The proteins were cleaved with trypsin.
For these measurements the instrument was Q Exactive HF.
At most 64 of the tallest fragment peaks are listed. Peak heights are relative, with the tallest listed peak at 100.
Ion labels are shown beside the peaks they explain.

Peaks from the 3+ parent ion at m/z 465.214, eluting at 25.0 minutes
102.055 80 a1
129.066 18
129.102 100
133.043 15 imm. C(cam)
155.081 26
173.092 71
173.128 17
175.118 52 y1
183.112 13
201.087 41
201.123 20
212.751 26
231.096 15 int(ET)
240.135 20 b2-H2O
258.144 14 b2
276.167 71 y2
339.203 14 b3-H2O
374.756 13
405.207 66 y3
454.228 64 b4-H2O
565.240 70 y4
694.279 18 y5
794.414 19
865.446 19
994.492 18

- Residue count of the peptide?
  Residues: 11.

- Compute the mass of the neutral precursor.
  First m/z − 1.00728, then × 3: 1392.620 Da.

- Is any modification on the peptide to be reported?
  Yes, carbamidomethylation on C8.

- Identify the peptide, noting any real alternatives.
  EKVDLDEC(+57.02)ETR (confident, 99%)

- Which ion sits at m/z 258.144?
  Peak m/z 258.144 -> b2: the first 2 residues (EK), charge 1+.